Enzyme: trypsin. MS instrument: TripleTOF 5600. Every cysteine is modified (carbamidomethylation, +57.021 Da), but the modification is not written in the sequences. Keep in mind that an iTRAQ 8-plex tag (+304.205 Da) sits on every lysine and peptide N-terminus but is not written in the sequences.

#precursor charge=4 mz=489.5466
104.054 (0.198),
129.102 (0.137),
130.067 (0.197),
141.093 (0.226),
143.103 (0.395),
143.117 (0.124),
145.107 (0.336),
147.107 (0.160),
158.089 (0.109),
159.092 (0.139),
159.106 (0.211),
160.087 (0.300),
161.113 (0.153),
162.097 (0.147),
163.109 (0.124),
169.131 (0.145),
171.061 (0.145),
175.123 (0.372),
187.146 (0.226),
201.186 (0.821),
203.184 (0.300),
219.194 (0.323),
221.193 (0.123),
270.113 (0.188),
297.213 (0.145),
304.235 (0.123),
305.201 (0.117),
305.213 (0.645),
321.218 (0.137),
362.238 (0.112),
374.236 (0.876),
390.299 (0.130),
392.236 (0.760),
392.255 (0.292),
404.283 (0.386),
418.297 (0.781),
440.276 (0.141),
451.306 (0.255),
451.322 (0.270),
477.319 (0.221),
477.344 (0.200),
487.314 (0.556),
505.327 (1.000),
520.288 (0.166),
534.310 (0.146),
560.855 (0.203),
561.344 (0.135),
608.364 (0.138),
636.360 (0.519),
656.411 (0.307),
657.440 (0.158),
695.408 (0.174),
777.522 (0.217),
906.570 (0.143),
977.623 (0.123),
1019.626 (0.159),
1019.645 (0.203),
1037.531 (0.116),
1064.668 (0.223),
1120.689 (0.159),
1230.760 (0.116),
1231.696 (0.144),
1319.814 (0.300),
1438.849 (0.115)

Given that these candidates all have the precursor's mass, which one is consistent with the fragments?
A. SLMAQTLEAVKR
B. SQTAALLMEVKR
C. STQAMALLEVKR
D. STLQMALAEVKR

A; SLMAQTLEAVKR.

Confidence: near certain, 99%
Assignments: 777.522 y4; 906.570 y5; 1019.645 y6; 1120.689 y7; 560.855 y7++; 374.236 y7+++; 1319.814 y9; 505.327 b2; 636.360 b3; 1230.760 y8-H2O; 487.314 b2-H2O; 608.364 a3; 104.054 Imm-M; 305.213 intact tag